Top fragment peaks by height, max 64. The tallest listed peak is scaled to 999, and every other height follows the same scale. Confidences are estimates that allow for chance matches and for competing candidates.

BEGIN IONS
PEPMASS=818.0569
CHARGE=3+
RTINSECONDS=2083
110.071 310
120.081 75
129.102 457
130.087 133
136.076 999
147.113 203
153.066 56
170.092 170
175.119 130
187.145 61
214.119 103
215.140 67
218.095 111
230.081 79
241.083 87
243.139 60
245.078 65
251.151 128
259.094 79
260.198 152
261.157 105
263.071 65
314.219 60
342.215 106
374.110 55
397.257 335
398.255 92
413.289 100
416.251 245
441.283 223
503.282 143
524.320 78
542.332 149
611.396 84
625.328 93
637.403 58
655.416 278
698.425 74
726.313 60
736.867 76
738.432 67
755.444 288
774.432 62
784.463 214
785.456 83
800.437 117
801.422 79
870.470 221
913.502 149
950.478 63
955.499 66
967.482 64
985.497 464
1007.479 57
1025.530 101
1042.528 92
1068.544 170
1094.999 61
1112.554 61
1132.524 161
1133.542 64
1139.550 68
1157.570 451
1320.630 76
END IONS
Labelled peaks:
  147.11 y(1) +K
  260.20 y(2) +L
  397.26 y(3) +H
  698.43 y(6) +STI
  755.44 y(7) +G
  870.47 y(8) +D
  985.50 y(9) +D
  1132.52 y(10) +M[+15.9949]
  342.22 b(4)
  441.28 b(5) +V
  542.33 b(6) +T
  655.42 b(7) +I
  784.46 b(8) +E
  913.50 b(9) +E
  1157.57 b(11) +ED
  1320.63 b(12) +Y
  129.10 y(1)-18
  130.09 y(1)-17
  967.48 y(9)-18
  524.32 b(6)-18
  637.40 b(7)-18
  314.22 a(4)
  413.29 a(5)
  187.15 internal TI-28
  214.12 internal GGV
  215.14 internal TI
  241.08 internal EE-18
  245.08 internal ED
  251.15 internal IH
  259.09 internal EE
  263.07 internal M[+15.9949]D
  110.07 H immonium
  136.08 Y immonium
Suggested sequence: KGGVVTIEEEDYM[+15.9949]DDGSTIHLK
Match confidence: almost certain
Mods: oxidation on M13 | Error: +0.5 ppm | Intensity explained: 69% | Bonds covered: 15 of 21 | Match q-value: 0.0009 | Observed mass: 2451.149 Da | Peptide ends: one end was not made by the enzyme | Stretches of unproven order: K1-V4, E10-D11, S17-I19

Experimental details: Digestion protease: trypsin. Tandem mass spectra were obtained by HCD.